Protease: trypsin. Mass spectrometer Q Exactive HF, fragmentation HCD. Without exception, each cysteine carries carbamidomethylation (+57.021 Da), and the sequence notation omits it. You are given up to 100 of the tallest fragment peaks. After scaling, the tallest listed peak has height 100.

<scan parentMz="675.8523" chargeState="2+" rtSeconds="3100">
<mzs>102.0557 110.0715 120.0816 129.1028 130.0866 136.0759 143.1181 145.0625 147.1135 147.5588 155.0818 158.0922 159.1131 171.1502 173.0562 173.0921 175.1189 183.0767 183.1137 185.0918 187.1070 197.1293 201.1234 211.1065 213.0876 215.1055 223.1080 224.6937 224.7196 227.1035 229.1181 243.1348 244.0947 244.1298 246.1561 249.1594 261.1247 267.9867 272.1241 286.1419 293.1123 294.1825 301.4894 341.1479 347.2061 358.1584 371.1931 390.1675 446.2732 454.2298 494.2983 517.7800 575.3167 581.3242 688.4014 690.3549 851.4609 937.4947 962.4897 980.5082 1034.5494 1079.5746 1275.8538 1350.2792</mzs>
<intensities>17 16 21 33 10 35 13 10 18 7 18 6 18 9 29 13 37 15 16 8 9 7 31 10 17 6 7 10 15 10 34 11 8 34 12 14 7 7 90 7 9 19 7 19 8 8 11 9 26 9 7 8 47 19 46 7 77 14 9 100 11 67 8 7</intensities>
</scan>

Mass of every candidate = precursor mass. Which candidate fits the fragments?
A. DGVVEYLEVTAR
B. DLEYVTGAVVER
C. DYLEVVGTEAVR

Answer: A

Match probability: 0.99
Peak annotations: imm(E) = 102.0557, imm(Y) = 136.0759, a2 = 145.0625, int(TA-H2O) = 155.0818, y1-NH3 = 158.0922, b2 = 173.0562, int(TA) = 173.0921, y1 = 175.1189, int(VT-H2O) = 183.1137, int(VT) = 201.1234, int(VE-H2O) = 211.1065, int(VE) = 229.1181, int(LE) = 243.1348, a3 = 244.1298, y2 = 246.1561, b3 = 272.1241, int(EY) = 293.1123, y3 = 347.2061, b4 = 371.1931, y4 = 446.2732, y5 = 575.3167, y6 = 688.4014, y7 = 851.4609, y8-H2O = 962.4897, y8 = 980.5082, y9 = 1079.5746